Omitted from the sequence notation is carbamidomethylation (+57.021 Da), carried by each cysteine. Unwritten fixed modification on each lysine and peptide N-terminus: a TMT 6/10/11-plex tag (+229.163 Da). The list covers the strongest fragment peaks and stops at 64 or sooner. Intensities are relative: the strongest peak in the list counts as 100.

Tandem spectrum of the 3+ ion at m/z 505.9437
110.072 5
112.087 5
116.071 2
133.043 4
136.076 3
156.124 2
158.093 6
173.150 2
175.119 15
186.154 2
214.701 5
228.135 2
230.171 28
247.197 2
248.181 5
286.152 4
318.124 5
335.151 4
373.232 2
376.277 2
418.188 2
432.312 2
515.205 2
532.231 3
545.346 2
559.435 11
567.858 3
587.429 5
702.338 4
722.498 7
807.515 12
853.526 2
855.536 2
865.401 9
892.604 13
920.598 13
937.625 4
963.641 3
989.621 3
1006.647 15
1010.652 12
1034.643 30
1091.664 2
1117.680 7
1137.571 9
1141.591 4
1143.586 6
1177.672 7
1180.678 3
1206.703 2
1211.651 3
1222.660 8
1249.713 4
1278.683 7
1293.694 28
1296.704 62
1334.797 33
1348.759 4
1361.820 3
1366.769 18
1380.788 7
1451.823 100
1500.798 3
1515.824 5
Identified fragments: 1034.64 = b5, 230.17 = intact tag, 1006.65 = a5, 175.12 = y1, 892.60 = a4, 920.60 = b4, 807.52 = b3, 559.44 = a1, 865.40 = y7-CH4SO, 1117.68 = b6-CH4SO, 722.50 = a2, 158.09 = y1-NH3, 318.12 = y2-NH3, 1515.82 = precursor, 112.09 = R-NH3 immonium, 587.43 = b1, 702.34 = y6-CH4SO, 133.04 = C(cam) immonium, 335.15 = y2, 532.23 = y4-CH4SO, 136.08 = Y immonium, 418.19 = y3-CH4SO
Possible identities:
* KYGLNM[Oxidation]CR (prob. 99%)
Mods: oxidation on M6
Chemical formula: C59[13C]8H112N16[15N]2O17S2
Theoretical neutral mass: 1514.8103 Da
Precursor mass error: -0.7 ppm
Share of listed intensity explained: 35%
Species: Homo sapiens
Residues the ladder does not order: Y2-G3

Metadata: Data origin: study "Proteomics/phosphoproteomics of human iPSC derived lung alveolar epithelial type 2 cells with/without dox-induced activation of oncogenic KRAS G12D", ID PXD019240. The sample was obtained from Homo sapiens. Experimental condition: strain: iPSC line with NKX2-1 GFP and SFTPC tdTomato reporters; material: iPSC-derived alveolar epithelial type 2 cells; genotype: doxycycline-inducible KRAS G12D in AAVS1; extract: whole proteome; tmt mix: doxycycline vs vehicle. Protein cleavage by trypsin. The peptides were measured on Q Exactive HF-X. The software merged each recognised isotope cluster into one peak at charge 1.